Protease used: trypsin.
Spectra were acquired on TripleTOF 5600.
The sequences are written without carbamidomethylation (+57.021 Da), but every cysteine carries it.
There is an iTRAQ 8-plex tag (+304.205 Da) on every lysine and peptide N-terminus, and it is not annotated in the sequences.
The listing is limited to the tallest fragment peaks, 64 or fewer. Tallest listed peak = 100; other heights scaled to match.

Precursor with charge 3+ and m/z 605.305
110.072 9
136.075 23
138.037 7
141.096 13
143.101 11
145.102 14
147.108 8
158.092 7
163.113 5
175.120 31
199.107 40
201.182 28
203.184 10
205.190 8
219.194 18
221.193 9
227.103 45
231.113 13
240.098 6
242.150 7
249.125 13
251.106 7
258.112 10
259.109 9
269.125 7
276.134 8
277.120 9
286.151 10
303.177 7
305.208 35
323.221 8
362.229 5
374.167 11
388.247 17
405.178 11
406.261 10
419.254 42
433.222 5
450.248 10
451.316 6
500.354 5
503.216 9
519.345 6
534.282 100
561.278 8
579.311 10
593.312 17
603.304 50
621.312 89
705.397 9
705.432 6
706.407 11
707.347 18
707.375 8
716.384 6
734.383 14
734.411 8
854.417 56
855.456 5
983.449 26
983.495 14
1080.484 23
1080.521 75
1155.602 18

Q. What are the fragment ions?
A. 158.09 is y1-NH3, 175.12 is y1, 199.11 is PE-CO internal, 227.10 is PE internal, 249.13 is EF-CO internal, 259.11 is EF-H2O internal, 276.13 is QF internal, 277.12 is EF internal, 286.15 is y2-NH3, 303.18 is y2, 405.18 is FEQ internal, 419.25 is b1, 433.22 is y3-NH3, 450.25 is y3, 503.22 is PEFE internal, 534.28 is b2, 561.28 is y4-NH3, 593.31 is a3, 603.30 is b3-H2O, 621.31 is b3, 706.41 is a4, 707.35 is y5, 716.38 is b4-H2O, 734.41 is b4, 854.42 is y6, 983.45 is y7, 1080.52 is y8

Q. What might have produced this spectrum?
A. NDSIPEFEQFQR
Conf.: 0.99

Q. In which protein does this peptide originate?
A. Uncharacterized protein (Ahy_A01g004463, A0A445EW65), residues 60 to 71 (shared; other genes: 1).

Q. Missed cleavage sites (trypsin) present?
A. No missed cleavages.

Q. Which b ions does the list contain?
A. b1, b2, b3 and b4.

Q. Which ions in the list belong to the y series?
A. y1, y2, y3, y5, y6, y7 and y8.